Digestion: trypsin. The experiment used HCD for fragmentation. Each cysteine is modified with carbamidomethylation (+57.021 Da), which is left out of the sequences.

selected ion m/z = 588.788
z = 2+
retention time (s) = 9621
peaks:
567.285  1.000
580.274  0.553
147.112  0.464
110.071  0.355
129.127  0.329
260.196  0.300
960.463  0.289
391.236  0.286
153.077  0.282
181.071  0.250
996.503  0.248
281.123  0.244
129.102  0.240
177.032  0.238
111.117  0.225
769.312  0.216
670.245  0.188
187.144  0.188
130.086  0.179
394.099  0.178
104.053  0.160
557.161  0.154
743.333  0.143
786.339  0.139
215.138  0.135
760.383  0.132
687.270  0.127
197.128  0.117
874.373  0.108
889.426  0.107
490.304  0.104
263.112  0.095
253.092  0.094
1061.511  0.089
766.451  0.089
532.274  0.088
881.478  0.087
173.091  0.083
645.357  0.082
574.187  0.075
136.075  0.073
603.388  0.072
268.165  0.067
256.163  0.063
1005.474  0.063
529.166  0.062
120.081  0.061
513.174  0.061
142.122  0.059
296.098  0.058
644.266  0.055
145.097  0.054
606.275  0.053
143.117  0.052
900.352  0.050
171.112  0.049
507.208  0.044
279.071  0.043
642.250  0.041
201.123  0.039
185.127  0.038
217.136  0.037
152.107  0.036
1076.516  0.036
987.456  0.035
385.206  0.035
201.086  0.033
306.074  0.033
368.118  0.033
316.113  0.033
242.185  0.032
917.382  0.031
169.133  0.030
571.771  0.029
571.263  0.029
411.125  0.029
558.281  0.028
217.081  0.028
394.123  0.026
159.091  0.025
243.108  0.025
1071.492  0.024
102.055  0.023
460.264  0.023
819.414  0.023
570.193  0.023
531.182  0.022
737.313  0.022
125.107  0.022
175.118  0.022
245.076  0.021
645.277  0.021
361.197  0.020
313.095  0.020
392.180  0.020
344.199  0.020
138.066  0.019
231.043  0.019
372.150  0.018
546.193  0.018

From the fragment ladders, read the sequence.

The precursor at m/z 588.788 with charge 2+ has a neutral mass of 1175.561 Da.

In the y series, reading runs from the C-terminus and begins at water plus a proton (19.018):
y1 147.112: +128.094 = K
y2 260.196: +113.084 = L/I
y3 391.236: +131.040 = M
y4 490.304: +99.068 = V
y5 603.388: +113.084 = L/I
y6 766.451: +163.063 = Y
y7 881.478: +115.027 = D
y8 996.503: +115.025 = D
The gap from the last y ion to the whole peptide (MH+) is 180.07, which corresponds to H with the terminal +43.01

b-ion series, N-terminus onward, starting at 1.007 (a proton):
b1 181.071: +180.064 = H with the terminal +43.01
b2 296.098: +115.027 = D
b3 411.125: +115.027 = D
b4 574.187: +163.062 = Y
b5 687.270: +113.083 = L/I
b6 786.339: +99.069 = V
b7 917.382: +131.043 = M
Last b ion to MH+ minus water: 241.18 = a gap, perhaps K + L/I

The peptide assignment is (+43.01)-HDDYLVMLK, for which the calculated mass is 1175.564 Da. Telling L from I takes more than these masses.

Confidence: almost certain, 99%
Explained peaks:
m/z 147.11: y1
m/z 260.20: y2
m/z 391.24: y3
m/z 490.30: y4
m/z 603.39: y5
m/z 766.45: y6
m/z 881.48: y7
m/z 996.50: y8
m/z 181.07: b1
m/z 296.10: b2
m/z 411.13: b3
m/z 574.19: b4
m/z 687.27: b5
m/z 786.34: b6
m/z 917.38: b7
m/z 129.10: y1-H2O
m/z 130.09: y1-NH3
m/z 242.19: y2-H2O
m/z 153.08: a1
m/z 546.19: a4
m/z 580.27: p-NH3^2+
m/z 344.20: internal LVM
m/z 392.18: internal DYL
m/z 394.12: internal DDY
m/z 507.21: internal DDYL
m/z 104.05: imm(M)
m/z 110.07: imm(H)
m/z 136.08: imm(Y)